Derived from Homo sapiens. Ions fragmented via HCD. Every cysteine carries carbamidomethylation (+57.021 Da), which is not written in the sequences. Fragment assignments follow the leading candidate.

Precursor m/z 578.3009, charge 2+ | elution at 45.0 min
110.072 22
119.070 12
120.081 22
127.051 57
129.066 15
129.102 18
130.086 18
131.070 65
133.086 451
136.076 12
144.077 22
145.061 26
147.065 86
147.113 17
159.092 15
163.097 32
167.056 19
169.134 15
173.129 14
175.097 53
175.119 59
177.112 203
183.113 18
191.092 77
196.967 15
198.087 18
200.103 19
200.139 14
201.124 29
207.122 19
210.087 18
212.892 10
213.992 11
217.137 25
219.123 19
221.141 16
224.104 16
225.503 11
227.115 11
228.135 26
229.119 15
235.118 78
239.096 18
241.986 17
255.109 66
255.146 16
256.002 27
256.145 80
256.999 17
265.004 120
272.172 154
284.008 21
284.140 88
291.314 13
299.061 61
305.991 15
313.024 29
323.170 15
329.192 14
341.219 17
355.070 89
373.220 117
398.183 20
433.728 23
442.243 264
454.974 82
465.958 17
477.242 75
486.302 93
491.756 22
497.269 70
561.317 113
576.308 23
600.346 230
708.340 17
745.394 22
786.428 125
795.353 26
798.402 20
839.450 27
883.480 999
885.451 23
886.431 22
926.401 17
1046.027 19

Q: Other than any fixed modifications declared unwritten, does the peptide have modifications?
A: Negative.

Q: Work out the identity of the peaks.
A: {"175.119": "y1 +R", "272.172": "y2 +P", "373.220": "y3 +T", "486.302": "y4 +L", "600.346": "y5 +N", "786.428": "y6 +W", "883.480": "y7 +P", "442.243": "y7++", "145.061": "b2 +GS", "255.146": "y2-NH3", "433.728": "y7-NH3++", "497.269": "y8-H2O++", "127.051": "b2-H2O", "255.109": "b3-H2O", "200.139": "internal NL-CO", "228.135": "internal NL", "256.145": "internal PW-CO", "284.140": "internal PW", "398.183": "internal PWN", "159.092": "imm. W"}

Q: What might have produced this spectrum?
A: GSQPWNLTPR, 99%